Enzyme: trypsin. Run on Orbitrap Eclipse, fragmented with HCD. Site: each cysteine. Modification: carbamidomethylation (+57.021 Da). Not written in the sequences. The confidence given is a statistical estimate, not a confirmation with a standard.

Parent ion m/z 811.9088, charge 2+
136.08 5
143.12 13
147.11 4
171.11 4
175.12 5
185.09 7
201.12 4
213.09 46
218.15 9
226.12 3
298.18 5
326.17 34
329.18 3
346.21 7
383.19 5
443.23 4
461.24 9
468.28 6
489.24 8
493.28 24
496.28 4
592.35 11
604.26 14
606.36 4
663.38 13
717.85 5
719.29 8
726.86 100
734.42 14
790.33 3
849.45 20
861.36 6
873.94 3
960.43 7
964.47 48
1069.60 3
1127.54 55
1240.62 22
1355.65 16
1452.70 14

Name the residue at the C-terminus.
K, that is, lysine.

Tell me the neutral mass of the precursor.
1621.803 Da, which is the difference m/z − 1.00728 multiplied by 2.

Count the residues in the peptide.
The peptide is 15 residues long.

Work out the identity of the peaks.
147.11 = y1 | 218.15 = y2 | 346.21 = y3 | 493.28 = y4 | 592.35 = y5 | 663.38 = y6 | 734.42 = y7 | 849.45 = y8 | 964.47 = y9 | 1127.54 = y10 | 1240.62 = y11 | 1355.65 = y12 | 1452.70 = y13 | 726.86 = y13^2 | 171.11 = b2 | 383.19 = b4 | 496.28 = b5 | 960.43 = b9 | 201.12 = y2-NH3 | 329.18 = y3-NH3 | 717.85 = y13-H2O^2 | 143.12 = a2 | 468.28 = a5 | 185.09 = internal PD-CO | 213.09 = internal PD | 326.17 = internal IPD | 489.24 = internal PDLY | 604.26 = internal PDLYD | 719.29 = internal PDLYDD | 136.08 = imm Y

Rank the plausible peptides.
GIPDLYDDAAVFQAK
P(correct): 99%

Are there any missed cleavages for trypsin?
None present.

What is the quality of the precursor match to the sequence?
The computed m/z is 811.9067; the error is therefore +2.6 ppm.